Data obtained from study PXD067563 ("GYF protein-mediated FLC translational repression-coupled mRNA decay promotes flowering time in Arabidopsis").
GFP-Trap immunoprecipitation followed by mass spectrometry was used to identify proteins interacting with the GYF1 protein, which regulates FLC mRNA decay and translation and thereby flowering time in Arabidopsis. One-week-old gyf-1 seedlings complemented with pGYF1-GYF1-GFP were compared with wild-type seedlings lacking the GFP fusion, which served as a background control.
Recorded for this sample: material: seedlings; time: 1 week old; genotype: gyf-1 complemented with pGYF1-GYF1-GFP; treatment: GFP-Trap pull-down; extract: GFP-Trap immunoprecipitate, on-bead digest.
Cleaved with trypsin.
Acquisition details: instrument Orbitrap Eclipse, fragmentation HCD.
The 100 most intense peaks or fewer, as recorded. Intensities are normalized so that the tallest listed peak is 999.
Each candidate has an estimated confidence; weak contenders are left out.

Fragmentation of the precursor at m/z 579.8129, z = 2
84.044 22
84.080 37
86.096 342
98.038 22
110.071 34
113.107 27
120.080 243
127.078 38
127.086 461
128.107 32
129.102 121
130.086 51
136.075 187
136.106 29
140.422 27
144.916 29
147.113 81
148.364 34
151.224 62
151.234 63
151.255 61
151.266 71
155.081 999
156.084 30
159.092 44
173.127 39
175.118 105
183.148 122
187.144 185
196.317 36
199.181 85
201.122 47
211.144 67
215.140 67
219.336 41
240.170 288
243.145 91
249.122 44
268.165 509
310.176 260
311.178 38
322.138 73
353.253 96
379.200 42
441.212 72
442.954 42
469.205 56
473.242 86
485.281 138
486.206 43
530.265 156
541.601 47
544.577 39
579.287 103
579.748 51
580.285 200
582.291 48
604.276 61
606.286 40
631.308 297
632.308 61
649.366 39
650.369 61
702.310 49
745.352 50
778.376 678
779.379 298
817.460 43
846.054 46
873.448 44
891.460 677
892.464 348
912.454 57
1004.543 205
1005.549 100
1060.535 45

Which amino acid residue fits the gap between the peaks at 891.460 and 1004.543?
The gap equals 113.083 and corresponds to leucine or isoleucine (L/I), which has a residue mass of 113.084.

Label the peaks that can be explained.
147.113 y1, 310.176 y2, 473.242 y3, 530.265 y4, 631.308 y5, 778.376 y6, 891.460 y7, 1004.543 y8, 155.081 b2, 268.165 b3, 129.102 y1-H2O, 130.086 y1-NH3, 873.448 y7-H2O, 127.086 a2, 240.170 a3, 183.148 PI-CO internal, 211.144 PI internal, 249.122 FT internal, 322.138 TGY internal, 469.205 FTGY internal, 84.080 K-NH3 immonium, 86.096 L/I immonium, 120.080 F immonium, 136.075 Y immonium, 156.084 b2 iso1, 311.178 y2 iso1, 632.308 y5 iso1, 779.379 y6 iso1, 892.464 y7 iso1, 1005.549 y8 iso1

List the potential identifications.
1. GPIIFTGYYK, probability 99%

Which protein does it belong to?
Long chain acyl-CoA synthetase 6, peroxisomal (LACS6, Q8LPS1), residues 505 to 514 (shared; other genes: 1).

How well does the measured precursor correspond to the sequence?
The calculated m/z equals 579.8133; accordingly, the error equals -0.7 ppm.